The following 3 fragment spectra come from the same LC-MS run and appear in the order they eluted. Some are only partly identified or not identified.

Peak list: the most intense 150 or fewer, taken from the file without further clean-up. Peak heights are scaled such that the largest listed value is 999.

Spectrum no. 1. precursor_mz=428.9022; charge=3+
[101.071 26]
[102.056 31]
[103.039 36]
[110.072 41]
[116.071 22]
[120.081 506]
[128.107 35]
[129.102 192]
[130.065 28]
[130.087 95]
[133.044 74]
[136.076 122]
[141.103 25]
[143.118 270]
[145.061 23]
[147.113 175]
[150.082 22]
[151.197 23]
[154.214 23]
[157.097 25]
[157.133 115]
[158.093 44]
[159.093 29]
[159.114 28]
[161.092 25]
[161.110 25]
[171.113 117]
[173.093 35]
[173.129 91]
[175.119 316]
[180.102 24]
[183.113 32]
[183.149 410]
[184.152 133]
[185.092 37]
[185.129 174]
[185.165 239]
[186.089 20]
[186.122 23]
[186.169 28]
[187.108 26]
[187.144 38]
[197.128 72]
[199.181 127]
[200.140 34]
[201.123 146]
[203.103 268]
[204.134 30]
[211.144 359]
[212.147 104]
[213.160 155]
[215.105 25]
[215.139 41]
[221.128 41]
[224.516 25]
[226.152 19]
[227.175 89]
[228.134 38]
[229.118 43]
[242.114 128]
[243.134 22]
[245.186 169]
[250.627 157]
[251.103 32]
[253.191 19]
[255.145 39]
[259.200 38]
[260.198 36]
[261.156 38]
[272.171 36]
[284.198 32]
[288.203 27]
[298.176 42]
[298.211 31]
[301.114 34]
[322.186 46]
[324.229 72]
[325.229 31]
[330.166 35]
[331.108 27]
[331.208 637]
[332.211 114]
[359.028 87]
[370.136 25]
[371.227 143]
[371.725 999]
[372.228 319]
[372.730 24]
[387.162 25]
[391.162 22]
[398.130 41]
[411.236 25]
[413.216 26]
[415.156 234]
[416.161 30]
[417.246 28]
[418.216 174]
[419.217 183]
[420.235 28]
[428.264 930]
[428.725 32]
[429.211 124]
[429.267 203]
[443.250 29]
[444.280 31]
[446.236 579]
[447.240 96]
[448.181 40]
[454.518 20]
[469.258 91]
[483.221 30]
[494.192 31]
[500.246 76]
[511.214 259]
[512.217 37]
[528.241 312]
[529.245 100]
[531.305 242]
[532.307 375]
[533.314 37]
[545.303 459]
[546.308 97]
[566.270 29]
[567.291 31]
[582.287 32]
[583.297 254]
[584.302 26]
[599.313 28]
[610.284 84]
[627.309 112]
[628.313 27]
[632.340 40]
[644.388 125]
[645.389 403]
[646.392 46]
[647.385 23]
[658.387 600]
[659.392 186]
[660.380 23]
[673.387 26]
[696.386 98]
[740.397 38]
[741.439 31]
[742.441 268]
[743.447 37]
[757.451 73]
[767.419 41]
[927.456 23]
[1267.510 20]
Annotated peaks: y1 175.119; y3 331.208; y4 446.236; y5 545.303; y6 658.387; y7 757.451; b3 301.114; b4 415.156; b5 528.241; b6 627.309; b7 740.397; y1-NH3 158.093; y4-NH3(2+) 215.105; b4-NH3 398.130; b5-NH3 511.214; b6-NH3 610.284; a2 145.061; a4 387.162; a5 500.246; a6 599.313; int(GQNI) 413.216; imm. Q 101.071; y3+i 332.211; b4+i 416.161; y4+i 447.240; b5-NH3+i 512.217; b5+i 529.245; y5+i 546.308; b6+i 628.313; y6+i 659.392
Proposed sequence: N[Deamidated]GQNIVLVDGVR [80%]; alternatively NGQ[Deamidated]NIVLVDGVR [10%]
Taxon: Psylliodes chrysocephalus

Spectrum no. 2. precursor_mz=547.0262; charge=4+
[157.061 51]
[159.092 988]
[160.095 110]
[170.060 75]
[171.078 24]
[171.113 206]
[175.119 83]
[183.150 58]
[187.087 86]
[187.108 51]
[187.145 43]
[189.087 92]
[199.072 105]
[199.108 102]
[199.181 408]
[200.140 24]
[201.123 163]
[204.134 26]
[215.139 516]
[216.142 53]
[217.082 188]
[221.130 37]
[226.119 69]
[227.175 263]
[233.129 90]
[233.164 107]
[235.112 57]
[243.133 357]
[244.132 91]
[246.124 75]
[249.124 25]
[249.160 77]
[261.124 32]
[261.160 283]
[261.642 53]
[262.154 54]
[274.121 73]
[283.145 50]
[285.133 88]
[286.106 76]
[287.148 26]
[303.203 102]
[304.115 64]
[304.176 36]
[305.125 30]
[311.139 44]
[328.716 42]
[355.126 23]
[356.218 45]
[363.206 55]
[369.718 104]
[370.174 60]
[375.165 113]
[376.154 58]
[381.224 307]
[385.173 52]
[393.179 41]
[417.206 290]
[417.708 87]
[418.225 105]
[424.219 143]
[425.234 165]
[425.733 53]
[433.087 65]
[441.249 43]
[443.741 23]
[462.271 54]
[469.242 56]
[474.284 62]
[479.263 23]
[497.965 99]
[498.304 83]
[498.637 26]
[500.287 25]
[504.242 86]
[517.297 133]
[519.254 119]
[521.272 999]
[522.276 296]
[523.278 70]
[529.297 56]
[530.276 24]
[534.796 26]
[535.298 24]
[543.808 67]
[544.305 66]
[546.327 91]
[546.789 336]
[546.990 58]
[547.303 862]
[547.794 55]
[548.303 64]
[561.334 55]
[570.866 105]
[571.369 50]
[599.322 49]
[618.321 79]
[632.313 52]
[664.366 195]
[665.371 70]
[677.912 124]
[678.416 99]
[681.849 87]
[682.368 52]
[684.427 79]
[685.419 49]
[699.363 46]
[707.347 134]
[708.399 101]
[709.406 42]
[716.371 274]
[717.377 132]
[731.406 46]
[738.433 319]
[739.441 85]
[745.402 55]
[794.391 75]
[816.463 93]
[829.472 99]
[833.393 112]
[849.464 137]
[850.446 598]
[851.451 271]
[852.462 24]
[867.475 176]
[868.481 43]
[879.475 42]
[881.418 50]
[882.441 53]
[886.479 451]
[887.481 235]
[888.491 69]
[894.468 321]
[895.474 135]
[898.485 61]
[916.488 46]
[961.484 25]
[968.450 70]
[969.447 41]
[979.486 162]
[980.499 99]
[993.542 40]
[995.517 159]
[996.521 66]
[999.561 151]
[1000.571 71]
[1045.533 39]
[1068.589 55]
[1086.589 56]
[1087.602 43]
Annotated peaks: y2 261.160; y3 424.219; y4 521.272; y5 707.347; y6 794.391; y7 881.418; y8 968.450; b2 171.113; b4 474.284; b6 684.427; b8 886.479; b8(2+) 443.741; b9 999.561; b9(2+) 500.287; b10 1086.589; b10(2+) 543.808; y2-NH3 244.132; y4-NH3 504.242; b10-H2O 1068.589; b10-H2O(2+) 534.796; b11-H2O(2+) 599.322; int(SES-H2O) 286.106; int(SES) 304.115; int(PYN) 375.165; imm. W 159.092; imm. W+i 160.095; y4+i 522.276; y4+2i 523.278; b10-H2O(2+)+i 535.298; b10(2+)+i 544.305; b8+i 887.481; b8+2i 888.491; y8+i 969.447; b9+i 1000.571
Proposed sequence: GIFRPISDISESSSWPYNK at M+2 [99%]
Chemical formula: C99H147N25O31
Intensity explained: 30%
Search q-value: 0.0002
Taxon: Psylliodes chrysocephalus

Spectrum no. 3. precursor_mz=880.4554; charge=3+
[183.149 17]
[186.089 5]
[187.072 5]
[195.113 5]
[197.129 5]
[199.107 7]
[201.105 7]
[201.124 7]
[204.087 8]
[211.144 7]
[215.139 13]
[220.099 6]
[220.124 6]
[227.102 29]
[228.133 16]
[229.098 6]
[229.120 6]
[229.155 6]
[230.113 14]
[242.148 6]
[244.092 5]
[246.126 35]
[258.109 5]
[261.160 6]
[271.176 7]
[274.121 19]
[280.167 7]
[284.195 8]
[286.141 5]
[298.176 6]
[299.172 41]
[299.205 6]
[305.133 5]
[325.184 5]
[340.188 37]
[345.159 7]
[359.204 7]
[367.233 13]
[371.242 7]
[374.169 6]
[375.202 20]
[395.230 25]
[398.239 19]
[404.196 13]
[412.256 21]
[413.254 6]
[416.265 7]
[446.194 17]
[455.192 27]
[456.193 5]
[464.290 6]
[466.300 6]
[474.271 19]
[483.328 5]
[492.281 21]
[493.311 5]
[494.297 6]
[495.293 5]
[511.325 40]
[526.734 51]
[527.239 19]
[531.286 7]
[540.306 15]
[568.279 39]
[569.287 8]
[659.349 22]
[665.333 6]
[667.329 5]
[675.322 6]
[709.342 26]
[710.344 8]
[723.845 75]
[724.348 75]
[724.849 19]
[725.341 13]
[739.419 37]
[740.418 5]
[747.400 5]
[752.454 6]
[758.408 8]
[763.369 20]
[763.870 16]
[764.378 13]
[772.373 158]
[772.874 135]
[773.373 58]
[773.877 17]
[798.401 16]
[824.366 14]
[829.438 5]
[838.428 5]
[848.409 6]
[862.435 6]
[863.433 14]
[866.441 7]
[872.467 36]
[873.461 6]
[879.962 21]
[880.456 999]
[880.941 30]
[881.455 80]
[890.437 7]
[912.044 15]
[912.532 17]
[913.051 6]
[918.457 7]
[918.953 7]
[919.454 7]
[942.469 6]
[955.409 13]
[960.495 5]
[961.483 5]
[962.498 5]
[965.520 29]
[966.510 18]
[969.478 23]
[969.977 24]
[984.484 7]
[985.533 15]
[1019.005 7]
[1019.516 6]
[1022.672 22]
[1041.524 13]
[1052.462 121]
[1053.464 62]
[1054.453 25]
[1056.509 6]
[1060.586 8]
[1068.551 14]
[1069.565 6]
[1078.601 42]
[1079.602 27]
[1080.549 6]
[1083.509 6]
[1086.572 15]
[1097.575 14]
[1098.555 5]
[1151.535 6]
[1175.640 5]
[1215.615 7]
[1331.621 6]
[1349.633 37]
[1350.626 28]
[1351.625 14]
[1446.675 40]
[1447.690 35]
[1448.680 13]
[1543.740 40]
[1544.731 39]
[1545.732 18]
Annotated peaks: y5 709.342; y6 824.366; y7 955.409; y8 1052.462; y8(2+) 526.734; y9 1151.535; y11 1349.633; y11(2+) 675.322; y12 1446.675; y12(2+) 723.845; y13 1543.740; y13(2+) 772.373; b2 186.089; b3 299.172; b4 412.256; b5 511.325; y11-H2O 1331.621; y13-H2O(2+) 763.369; b4-NH3 395.230; b5-H2O 493.311; b5-NH3 494.297; a3 271.176; a5 483.328; int(LP-CO) 183.149; int(PP) 195.113; int(VP) 197.129; int(PT) 199.107; int(TV) 201.124; int(LP) 211.144; int(PE) 227.102; int(PTV-H2O) 280.167; int(GII) 284.195; int(PTV) 298.176; int(PEL) 340.188; int(PPPTV) 492.281; y8(2+)+i 527.239; y5+i 710.344; y12(2+)+i 724.348; y12(2+)+2i 724.849; y13-H2O(2+)+i 763.870; y13-H2O(2+)+2i 764.378; y13(2+)+i 772.874; y13(2+)+2i 773.373; y13(2+)+3i 773.877; y8+i 1053.464; y11+i 1350.626; y11+2i 1351.625; y12+i 1447.690; y13+i 1544.731; y13+2i 1545.732
Proposed sequence: QGIIVPM[Oxidation]PELPPPTVPMDYNWAR at M+2 [70%]; alternatively QGIIVPMPELP[Oxidation]PPTVPMDYNWAR at M+2 [10%]; alternatively QGIIVPMP[Oxidation]ELPPPTVPMDYNWAR at M+2 [10%]
Taxon: Psylliodes chrysocephalus

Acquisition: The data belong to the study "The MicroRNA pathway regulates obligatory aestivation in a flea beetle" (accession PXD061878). Material from Psylliodes chrysocephalus was analysed. Digestion of the proteins employed trypsin. The measurements used Q Exactive as the mass spectrometer and HCD for fragmentation.